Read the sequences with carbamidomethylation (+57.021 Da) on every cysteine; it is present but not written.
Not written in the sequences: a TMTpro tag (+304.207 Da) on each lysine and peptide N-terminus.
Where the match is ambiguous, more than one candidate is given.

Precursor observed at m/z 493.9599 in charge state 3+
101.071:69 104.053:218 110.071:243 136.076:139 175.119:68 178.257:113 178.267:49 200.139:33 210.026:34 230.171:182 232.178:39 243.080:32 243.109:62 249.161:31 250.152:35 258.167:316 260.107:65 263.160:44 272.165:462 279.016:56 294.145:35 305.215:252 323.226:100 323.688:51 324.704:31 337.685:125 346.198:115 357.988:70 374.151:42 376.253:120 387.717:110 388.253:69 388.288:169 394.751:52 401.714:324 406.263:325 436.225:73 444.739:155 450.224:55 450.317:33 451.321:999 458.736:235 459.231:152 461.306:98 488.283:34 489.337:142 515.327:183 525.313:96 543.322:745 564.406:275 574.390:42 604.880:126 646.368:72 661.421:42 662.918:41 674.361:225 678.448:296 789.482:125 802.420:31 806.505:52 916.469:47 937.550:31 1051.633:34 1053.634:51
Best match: THMQNIK [high]
Modifications: only the fixed ones
Elemental formula: C52[13C]14H112N14[15N]4O17S
Precursor error: +3.6 ppm
Explained intensity: 66%
Source protein: Septin-9 (Septin9, Q80UG5)
Location: 541-547
Precursor neutral mass: 1478.858 Da
Fragment annotation:
ion	m/z
y1	451.321
b2	543.322
b2²⁺	272.165
b1	406.263
b4²⁺	401.714
y3	678.448
y2	564.406
cleaved tag	305.215
immonium H	110.071
b5²⁺	458.736
b3	674.361
immonium M	104.053
a2	515.327
y4-NH3	789.482
b3²⁺	337.685
b2-H2O	525.313
a3	646.368
immonium Q	101.071
int(MQ)	260.107
int(QN)	243.109
b5-NH3²⁺	450.224
y4	806.505
b5	916.469
b2-H2O²⁺	263.160
y3-NH3	661.421
int(MQN)	374.151
prec-NH3³⁺	488.283
y5	937.550
b4	802.420

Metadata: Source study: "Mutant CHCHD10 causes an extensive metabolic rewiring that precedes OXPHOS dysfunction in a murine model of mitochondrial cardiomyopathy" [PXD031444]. The sample was prepared from Mus musculus. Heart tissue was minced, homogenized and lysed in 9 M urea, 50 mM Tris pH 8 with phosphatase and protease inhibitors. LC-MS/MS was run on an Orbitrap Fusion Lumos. Experimental condition: material: heart. The proteins had been digested by trypsin. Acquired on Orbitrap Fusion Lumos with HCD.